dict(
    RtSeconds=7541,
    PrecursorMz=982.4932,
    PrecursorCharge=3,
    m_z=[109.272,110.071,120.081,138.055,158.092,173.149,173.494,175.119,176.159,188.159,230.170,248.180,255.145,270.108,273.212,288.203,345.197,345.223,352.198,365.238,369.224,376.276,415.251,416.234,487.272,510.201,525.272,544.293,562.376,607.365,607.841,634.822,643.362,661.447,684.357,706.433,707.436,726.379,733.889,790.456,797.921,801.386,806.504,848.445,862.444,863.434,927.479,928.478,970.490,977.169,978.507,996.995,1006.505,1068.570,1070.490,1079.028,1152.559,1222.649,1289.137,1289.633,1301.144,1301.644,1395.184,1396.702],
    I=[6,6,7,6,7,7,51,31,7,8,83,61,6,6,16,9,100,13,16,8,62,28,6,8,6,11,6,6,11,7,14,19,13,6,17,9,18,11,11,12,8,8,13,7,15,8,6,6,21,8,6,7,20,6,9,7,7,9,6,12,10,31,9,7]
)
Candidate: (tmt)-N(deam)AAGVFSEPSESTGAITVRDEVEPPR (prob. 90%)
Modifications: a TMT 6/10/11-plex tag on the N-terminus and deamidation on N1; Cleavages seen: 9 of 25; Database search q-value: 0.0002; Stretches of unproven order: F6-E8, P9-D20, E21-E23
Explained peaks:
ion	m/z
Imm-F	120.081
y1-NH3	158.092
y1	175.119
cleaved tag	230.170
y2-NH3	255.145
b1	345.197
y3-NH3	352.198
y3	369.224
b2	416.234
b3	487.272
b4	544.293
b5	643.362
y6	726.379
y18 2+	970.490
a8	978.507
b8	1006.505
b23 2+	1289.137
b23 2+ isotope	1289.633
y25 2+	1301.144

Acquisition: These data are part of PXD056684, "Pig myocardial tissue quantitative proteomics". Source organism: Sus scrofa domesticus. Myocardial proteins were digested with trypsin on 30K filters and labelled with TMT10plex. Peptides were separated on a 50 cm C18 nano-column with a 300 min gradient and analysed on an Orbitrap Fusion by DDA with HCD fragmentation. The sample: strain: Large White; material: myocardial tissue. Digestion of the proteins employed trypsin. Peptides were fragmented with HCD and the spectra were recorded on Orbitrap Fusion.